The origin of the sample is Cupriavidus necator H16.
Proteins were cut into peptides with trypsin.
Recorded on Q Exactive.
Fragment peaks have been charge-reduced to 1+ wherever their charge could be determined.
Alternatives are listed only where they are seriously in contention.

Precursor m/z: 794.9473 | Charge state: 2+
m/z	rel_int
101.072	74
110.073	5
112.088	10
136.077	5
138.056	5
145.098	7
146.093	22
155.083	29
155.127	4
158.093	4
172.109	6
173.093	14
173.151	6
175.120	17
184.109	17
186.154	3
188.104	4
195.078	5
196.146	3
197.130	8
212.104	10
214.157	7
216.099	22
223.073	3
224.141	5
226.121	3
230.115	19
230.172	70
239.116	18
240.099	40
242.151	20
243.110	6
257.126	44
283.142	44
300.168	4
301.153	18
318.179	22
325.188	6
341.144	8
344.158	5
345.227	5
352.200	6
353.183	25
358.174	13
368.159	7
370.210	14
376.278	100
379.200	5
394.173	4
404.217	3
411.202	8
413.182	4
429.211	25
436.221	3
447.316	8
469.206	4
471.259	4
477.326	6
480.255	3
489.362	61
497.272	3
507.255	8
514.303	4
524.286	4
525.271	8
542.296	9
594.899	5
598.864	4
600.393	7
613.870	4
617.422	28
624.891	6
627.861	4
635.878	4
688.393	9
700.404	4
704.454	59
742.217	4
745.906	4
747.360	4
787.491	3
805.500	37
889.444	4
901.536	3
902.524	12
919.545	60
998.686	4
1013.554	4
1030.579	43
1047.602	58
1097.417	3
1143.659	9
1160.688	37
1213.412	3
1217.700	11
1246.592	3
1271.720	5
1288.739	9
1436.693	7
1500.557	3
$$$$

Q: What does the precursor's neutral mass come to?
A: 1587.880 Da, the result of (m/z minus 1.00728) times 2.

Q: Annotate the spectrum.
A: 376.28 y1 +K(+229.16), 489.36 y2 +L, 617.42 y3 +Q, 704.45 y4 +S, 805.50 y5 +T, 919.55 y6 +N, 1047.60 y7 +Q, 1160.69 y8 +L, 1288.74 y9 +Q, 173.09 b2 +AT, 301.15 b3 +Q, 429.21 b4 +Q, 542.30 b5 +L, 600.39 y3-NH3, 787.49 y5-H2O, 901.54 y6-H2O, 902.52 y6-NH3, 1030.58 y7-NH3, 1143.66 y8-NH3, 1271.72 y9-NH3, 635.88 y9-H2O++, 155.08 b2-H2O, 283.14 b3-H2O, 411.20 b4-H2O, 524.29 b5-H2O, 525.27 b5-NH3, 145.10 a2, 514.30 a5, 188.10 int(NT-CO), 212.10 int(TQ-H2O), 214.16 int(QL-CO), 216.10 int(NT), 230.12 int(TQ), 242.15 int(QL), 243.11 int(QN), 257.13 int(QQ), 344.16 int(QNT), 358.17 int(TQQ), 370.21 int(QQL), 471.26 int(TQQL), 101.07 Q immonium, 230.17 whole tag

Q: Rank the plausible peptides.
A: ATQQLQNTSQLK(+229.16)
How sure: almost certain, 99%

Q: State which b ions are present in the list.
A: b2, b3, b4 and b5.

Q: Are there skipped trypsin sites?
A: No, none.

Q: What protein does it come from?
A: Large ribosomal subunit protein uL29 (rpmC, Q0K627), residues 33 to 44.